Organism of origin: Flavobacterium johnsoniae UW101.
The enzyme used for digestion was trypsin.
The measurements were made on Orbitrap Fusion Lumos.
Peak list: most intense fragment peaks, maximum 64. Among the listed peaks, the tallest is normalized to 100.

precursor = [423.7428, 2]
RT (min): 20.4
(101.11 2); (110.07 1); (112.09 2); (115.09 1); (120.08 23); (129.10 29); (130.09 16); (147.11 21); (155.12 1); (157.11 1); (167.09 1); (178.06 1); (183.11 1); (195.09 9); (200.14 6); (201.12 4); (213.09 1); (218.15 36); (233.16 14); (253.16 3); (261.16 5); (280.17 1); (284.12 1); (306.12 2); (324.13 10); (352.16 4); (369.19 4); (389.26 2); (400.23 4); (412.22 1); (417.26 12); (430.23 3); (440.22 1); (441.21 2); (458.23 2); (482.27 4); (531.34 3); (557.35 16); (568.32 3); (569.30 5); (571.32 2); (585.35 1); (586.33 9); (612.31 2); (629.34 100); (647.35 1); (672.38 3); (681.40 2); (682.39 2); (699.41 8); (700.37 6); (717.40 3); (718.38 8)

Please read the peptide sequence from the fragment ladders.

Precursor neutral mass is 845.471 Da (m/z 423.7428, charge state 2+).

Reading the y ions from the C-terminus, with water plus a proton (19.018) as the start:
y1 147.11: +128.09 = K
y2 218.15: +71.04 = A
y4 430.23: +212.08 = a gap that may be D + P (this step gives no order)
y5 586.33: +156.10 = R
y6 699.41: +113.08 = L/I
What remains between the final y ion and the whole peptide (MH+)? 147.07 = F

b series from the N-terminal end, starting value H+ (1.007):
b2 261.16: +260.15 = a gap that may be F + L/I (this step gives no order)
b3 417.26: +156.10 = R
b5 629.34: +212.08 = a gap that may be D + P (this step gives no order)
b6 700.37: +71.03 = A
From the end of the b ladder to the whole peptide (MH+, less water): 128.10 = K

From these steps alone: FLR[gap 212.08]AK. Read L as L or I.

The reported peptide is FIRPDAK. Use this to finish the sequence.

PD accounts for the 212.08 gap (calc. 212.080).
Total: 845.476 Da calculated, 845.471 Da from the precursor.

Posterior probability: 99%
Interpreted peaks: 101.11 = imm K, 112.09 = imm R-NH3, 120.08 = imm F, 129.10 = y1-H2O, 130.09 = y1-NH3, 147.11 = y1, 200.14 = y2-H2O, 201.12 = y2-NH3, 213.09 = int. PD, 218.15 = y2, 233.16 = a2, 261.16 = b2, 284.12 = int. PDA, 369.19 = int. RPD, 389.26 = a3, 400.23 = b3-NH3, 412.22 = y4-H2O, 417.26 = b3, 430.23 = y4, 440.22 = int. RPDA, 482.27 = int. IRPD, 568.32 = y5-H2O, 569.30 = y5-NH3, 586.33 = y5, 612.31 = b5-NH3, 629.34 = b5, 672.38 = a6, 681.40 = y6-H2O, 682.39 = y6-NH3, 699.41 = y6, 700.37 = b6